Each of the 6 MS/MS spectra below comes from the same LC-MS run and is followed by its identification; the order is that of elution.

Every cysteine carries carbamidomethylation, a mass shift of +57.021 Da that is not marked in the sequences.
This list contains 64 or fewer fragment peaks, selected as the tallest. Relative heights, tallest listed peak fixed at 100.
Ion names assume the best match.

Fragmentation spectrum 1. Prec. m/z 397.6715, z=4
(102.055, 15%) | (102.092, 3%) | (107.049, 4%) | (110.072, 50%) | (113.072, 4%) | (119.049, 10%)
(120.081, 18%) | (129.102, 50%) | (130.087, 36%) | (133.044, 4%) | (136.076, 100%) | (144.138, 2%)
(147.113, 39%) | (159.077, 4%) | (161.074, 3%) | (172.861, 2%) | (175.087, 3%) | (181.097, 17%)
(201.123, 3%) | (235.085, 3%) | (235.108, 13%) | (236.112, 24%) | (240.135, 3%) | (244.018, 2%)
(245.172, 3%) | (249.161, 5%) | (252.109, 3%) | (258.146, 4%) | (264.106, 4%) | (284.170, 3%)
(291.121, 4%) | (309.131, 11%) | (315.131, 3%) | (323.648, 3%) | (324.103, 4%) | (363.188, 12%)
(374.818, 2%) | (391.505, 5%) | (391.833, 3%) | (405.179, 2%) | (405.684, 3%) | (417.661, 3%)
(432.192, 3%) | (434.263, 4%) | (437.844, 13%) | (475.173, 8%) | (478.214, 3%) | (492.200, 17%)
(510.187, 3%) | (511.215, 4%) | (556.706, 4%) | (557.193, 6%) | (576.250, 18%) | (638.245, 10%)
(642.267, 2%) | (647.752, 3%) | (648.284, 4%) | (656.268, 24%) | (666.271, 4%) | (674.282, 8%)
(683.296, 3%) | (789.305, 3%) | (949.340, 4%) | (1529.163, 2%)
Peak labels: immonium E = 102.055 | immonium H = 110.072 | y1-H2O = 129.102 | y1-NH3 = 130.087 | immonium C(cam) = 133.044 | immonium Y = 136.076 | y1 = 147.113 | a2 = 249.161 | y2-H2O = 258.146 | internal YC = 324.103 | y3 = 363.188 | y10+++ = 437.844 | y4 = 478.214 | y11+++ = 492.200 | y9++ = 576.250 | y5 = 638.245 | b10-H2O++ = 647.752 | y10++ = 656.268
Candidate: LYCGRHYCDSEK
How sure: confident, 99%
Not ruled out: none found

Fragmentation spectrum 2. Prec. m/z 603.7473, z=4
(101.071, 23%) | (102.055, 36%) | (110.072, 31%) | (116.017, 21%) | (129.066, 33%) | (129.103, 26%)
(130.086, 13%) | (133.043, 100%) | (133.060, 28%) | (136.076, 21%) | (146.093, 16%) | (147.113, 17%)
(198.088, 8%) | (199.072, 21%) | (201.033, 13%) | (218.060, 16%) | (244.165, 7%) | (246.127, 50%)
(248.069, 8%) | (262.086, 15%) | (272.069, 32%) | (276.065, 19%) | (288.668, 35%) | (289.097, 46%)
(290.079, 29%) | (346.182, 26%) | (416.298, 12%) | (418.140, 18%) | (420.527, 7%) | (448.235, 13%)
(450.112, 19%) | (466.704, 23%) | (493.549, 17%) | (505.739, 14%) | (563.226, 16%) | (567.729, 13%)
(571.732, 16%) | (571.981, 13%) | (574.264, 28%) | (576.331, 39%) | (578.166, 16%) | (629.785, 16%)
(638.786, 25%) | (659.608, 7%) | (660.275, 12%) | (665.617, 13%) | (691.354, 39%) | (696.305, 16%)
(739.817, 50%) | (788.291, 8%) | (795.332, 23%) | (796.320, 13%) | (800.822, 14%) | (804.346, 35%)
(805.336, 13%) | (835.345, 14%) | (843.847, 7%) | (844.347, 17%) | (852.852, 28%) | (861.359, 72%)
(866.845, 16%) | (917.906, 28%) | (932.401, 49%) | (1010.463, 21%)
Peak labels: a2 = 101.071 | immonium E = 102.055 | immonium H = 110.072 | b2 = 129.066 | y1-H2O = 129.103 | y1-NH3 = 130.086 | immonium C(cam) = 133.043 | y1 = 147.113 | internal GC = 218.060 | internal N(deam)C-CO = 248.069 | internal CE-CO = 262.086 | internal CE-H2O = 272.069 | internal N(deam)C = 276.065 | y4++ = 288.668 | b3 = 289.097 | internal CE = 290.079 | y5++ = 346.182 | y3 = 416.298 | b4 = 418.140 | internal CEC = 450.112 | y12+++ = 493.549 | y8++ = 505.739 | y18++++ = 571.732 | y18++++ 13C = 571.981 | y9++ = 574.264 | y4 = 576.331 | b5 = 578.166 | y10-H2O++ = 629.785 | y10++ = 638.786 | y16+++ = 665.617 | y5 = 691.354 | y11++ = 696.305 | y12++ = 739.817 | y13-H2O++ = 795.332 | y13++ = 804.346 | y14-NH3++ = 852.852 | y14++ = 861.359 | y15++ = 917.906 | y8 = 1010.463
Candidate: AGCECLNESDEHGFDN(deam)CLRK
How sure: confident, 99%
Not ruled out: none found

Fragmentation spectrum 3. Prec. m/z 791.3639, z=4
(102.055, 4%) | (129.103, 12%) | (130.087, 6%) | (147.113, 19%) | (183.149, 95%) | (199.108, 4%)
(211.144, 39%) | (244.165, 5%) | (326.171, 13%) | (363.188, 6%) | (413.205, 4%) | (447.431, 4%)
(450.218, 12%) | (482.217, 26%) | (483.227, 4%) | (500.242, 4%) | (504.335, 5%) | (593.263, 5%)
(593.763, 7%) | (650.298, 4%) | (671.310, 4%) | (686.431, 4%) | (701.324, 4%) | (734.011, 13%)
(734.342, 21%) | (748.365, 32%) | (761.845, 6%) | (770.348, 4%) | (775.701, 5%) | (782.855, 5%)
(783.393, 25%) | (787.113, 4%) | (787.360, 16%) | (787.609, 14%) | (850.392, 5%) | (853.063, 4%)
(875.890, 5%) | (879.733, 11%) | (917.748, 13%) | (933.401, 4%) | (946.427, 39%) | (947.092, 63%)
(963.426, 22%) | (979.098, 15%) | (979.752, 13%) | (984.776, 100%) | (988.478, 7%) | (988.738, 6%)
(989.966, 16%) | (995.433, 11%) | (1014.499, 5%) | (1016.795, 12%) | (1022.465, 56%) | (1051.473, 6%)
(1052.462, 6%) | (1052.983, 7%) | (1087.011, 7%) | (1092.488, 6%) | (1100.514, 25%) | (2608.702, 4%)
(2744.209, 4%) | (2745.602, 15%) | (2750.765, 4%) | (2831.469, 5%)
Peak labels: immonium E = 102.055 | y1-H2O = 129.103 | y1-NH3 = 130.087 | y1 = 147.113 | a2 = 183.149 | b2 = 211.144 | b3 = 326.171 | y3 = 363.188 | b4 = 413.205 | y4 = 450.218 | y9++ = 482.217 | b11++ = 593.263 | b11++ 13C = 593.763 | b7 = 671.310 | b20+++ = 734.011 | b20+++ 13C = 734.342 | y14++ = 761.845 | precursor-NH3++++ = 787.113 | precursor-NH3++++ 13C = 787.360 | precursor-NH3++++ 13C2 = 787.609 | y23+++ = 850.392 | y16++ = 875.890 | y26+++ = 946.427 | y9 = 963.426 | y27+++ = 984.776 | b18++ = 1022.465 | b10-H2O = 1052.462 | b20++ = 1100.514
Candidate: PLDSNSGERNDLNLDRSCGVPEESASSEK
How sure: fairly confident, 90%
Not ruled out: none found

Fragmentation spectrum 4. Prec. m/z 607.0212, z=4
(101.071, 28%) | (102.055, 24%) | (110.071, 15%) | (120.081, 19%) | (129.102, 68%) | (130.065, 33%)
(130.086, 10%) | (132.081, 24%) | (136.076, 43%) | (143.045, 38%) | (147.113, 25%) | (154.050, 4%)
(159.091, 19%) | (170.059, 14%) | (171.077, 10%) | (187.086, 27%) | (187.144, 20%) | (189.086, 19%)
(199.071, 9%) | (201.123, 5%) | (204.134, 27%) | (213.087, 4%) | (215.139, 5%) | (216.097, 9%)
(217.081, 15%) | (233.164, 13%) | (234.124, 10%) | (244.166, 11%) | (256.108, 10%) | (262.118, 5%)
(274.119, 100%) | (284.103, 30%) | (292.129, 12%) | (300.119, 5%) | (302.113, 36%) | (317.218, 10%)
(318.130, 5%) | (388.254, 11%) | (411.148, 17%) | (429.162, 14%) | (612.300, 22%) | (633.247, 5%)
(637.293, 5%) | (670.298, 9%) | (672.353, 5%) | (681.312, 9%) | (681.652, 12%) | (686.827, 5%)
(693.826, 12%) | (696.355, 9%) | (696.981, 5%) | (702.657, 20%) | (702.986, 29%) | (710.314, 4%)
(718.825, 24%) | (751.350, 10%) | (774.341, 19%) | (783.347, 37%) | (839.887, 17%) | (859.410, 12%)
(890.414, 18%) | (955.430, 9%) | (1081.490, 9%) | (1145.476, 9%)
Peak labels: immonium Q = 101.071 | immonium E = 102.055 | immonium H = 110.071 | y1-H2O = 129.102 | y1-NH3 = 130.086 | immonium Y = 136.076 | y1 = 147.113 | immonium W = 159.091 | internal TI-CO = 187.144 | internal SE-CO = 189.086 | internal SE-H2O = 199.071 | y2 = 204.134 | internal TI = 215.139 | internal QS = 216.097 | internal SE = 217.081 | a2 = 274.119 | b2-H2O = 284.103 | internal SET-H2O = 300.119 | b2 = 302.113 | y3 = 317.218 | internal SET = 318.130 | y4 = 388.254 | y11++ = 637.293 | y6 = 672.353 | y12-CH4SO++ = 686.827 | y12-NH3++ = 710.314 | y12++ = 718.825 | y13-CH4SO++ = 751.350 | y13-H2O++ = 774.341 | y13++ = 783.347 | y14++ = 839.887 | y15++ = 890.414 | y10-CH4SO = 1081.490 | y10 = 1145.476
Candidate: DWQSETIEYKDDQDM(ox)HALGK
How sure: confident, 99%
Not ruled out: none found

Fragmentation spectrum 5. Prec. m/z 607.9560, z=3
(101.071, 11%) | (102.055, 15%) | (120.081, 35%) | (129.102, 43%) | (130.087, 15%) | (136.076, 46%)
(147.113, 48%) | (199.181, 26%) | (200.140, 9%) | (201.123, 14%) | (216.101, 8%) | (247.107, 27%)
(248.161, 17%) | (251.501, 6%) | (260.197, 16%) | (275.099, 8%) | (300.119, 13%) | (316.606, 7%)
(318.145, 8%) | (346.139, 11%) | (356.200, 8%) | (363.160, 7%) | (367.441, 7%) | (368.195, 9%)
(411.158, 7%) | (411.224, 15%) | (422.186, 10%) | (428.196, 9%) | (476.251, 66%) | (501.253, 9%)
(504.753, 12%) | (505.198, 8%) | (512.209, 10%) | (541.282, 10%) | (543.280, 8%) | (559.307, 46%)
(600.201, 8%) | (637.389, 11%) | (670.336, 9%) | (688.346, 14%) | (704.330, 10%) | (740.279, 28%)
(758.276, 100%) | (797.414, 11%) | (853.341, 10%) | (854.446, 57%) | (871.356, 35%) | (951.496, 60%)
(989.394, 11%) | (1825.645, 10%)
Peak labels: y1-H2O = 129.102 | y1-NH3 = 130.087 | immonium Y = 136.076 | y1 = 147.113 | y2 = 248.161 | b4 = 411.158 | y3 = 411.224 | internal IPGC = 428.196 | y8++ = 476.251 | b5 = 512.209 | internal PGCLL = 541.282 | y5 = 637.389 | b7 = 758.276 | y6 = 797.414 | b8-H2O = 853.341 | y7 = 854.446 | b8 = 871.356 | y8 = 951.496
Candidate: TGDHTMDIPGCLLYTK
How sure: confident, 99%
Not ruled out: none found

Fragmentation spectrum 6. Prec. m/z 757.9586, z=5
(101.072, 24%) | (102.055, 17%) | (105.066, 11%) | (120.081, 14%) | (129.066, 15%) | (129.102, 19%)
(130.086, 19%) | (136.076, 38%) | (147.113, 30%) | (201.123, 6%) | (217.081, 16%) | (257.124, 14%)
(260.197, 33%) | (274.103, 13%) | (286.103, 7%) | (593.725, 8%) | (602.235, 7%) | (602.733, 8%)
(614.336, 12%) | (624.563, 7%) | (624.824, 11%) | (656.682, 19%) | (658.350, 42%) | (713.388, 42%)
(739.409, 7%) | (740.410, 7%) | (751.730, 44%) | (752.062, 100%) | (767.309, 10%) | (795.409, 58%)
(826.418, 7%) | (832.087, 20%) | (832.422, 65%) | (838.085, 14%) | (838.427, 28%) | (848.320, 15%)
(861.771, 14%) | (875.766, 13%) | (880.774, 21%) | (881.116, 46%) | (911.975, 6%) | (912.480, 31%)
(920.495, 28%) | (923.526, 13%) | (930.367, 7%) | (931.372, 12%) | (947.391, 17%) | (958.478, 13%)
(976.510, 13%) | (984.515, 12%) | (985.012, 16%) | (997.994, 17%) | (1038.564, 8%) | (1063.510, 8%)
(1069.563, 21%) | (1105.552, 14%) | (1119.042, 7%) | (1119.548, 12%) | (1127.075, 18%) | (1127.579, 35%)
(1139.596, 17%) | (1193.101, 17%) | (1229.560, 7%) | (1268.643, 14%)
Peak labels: immonium Q = 101.072 | immonium E = 102.055 | y1-H2O = 129.102 | y1-NH3 = 130.086 | immonium Y = 136.076 | y1 = 147.113 | internal GAQ = 257.124 | y2 = 260.197 | internal SEG = 274.103 | b11-NH3++ = 593.725 | b11++ = 602.235 | b11++ 13C = 602.733 | y5-NH3 = 614.336 | y16+++ = 656.682 | y18+++ = 713.388 | y19+++ = 751.730 | y19+++ 13C = 752.062 | b7 = 767.309 | y20+++ = 795.409 | y21+++ = 838.085 | y21+++ 13C = 838.427 | y22+++ = 861.771 | y23+++ = 880.774 | y23+++ 13C = 881.116 | y15-NH3++ = 911.975 | y15++ = 920.495 | b8 = 930.367 | y16++ = 984.515 | y16++ 13C = 985.012 | y18++ = 1069.563 | y19++ = 1127.075 | y19++ 13C = 1127.579
Candidate: DNQHQGSYSEGAQMN(deam)GIQPEEIGRLREEIEELK
How sure: fairly confident, 85%
Not ruled out: anything else - doubtful, 15%

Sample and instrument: Organism: Homo sapiens. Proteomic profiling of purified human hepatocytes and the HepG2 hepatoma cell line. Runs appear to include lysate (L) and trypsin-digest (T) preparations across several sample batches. Recorded for this sample: method: Q Exactive, LC-MS/MS. Cleaved with trypsin. Fragment ions were generated by HCD.